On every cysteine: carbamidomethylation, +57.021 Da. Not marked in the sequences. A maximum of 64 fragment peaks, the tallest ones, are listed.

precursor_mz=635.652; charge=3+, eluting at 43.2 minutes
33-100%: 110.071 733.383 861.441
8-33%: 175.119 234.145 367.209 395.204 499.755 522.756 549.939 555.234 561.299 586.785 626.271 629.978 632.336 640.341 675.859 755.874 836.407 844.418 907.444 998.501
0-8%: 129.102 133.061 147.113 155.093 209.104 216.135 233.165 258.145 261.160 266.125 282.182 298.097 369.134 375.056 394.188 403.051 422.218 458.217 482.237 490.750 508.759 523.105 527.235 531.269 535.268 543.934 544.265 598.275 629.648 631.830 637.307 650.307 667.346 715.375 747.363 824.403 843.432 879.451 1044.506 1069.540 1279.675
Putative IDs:
  SGLHCAPLAHQTAGTIDR | 99%
Modified residues: only the fixed ones; From protein: cysteine desulfurase (GQ588_12655, A0A857DLF7); Residues: 332-349; Taxon: Dehalobacter restrictus; Order not fixed by the main ion series: S1-L3, P7-L8, G14-D17
Ions assigned: 110.071 imm(H), 175.119 y1+, 209.104 int(AH), 258.145 b3+, 266.125 int(HQ), 282.182 int(APL), 298.097 int(HC), 367.209 a4+, 369.134 int(HCA), 395.204 b4+, 422.218 y8-H2O++, 490.750 y9-H2O++, 499.755 y9++, 522.756 b10++, 527.235 a5+, 535.268 y10++, 549.939 y15+++, 555.234 b5+, 561.299 y5+, 586.785 b11++, 598.275 a6+, 626.271 b6+, 629.648 precursor-H2O+++, 629.978 precursor-NH3+++, 631.830 y12-NH3++, 632.336 y6+, 637.307 b12++, 640.341 y12++, 667.346 y13-NH3++, 675.859 y13++, 715.375 y7-H2O+, 733.383 y7+, 747.363 y14-NH3++, 755.874 y14++, 824.403 y15++, 836.407 b8+, 843.432 y8-H2O+, 844.418 y8-NH3+, 861.441 y8+, 879.451 a9+, 907.444 b9+, 998.501 y9+, 1044.506 b10+, 1069.540 y10+, 1279.675 y12+

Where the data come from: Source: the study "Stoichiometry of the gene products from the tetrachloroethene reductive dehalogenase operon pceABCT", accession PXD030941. The sample was taken from Dehalobacter restrictus. Sonication lysis, ultracentrifugation into soluble and membrane fractions, RapiGest, reduction/alkylation, Trypsin/LysC digestion, C18 stage tip; nanoLC C18 150 min gradient on Orbitrap Exploris 480, DDA top10 HCD. Proteolysis was carried out with trypsin. Instrument used: Orbitrap Exploris 480. Fragmentation used: HCD.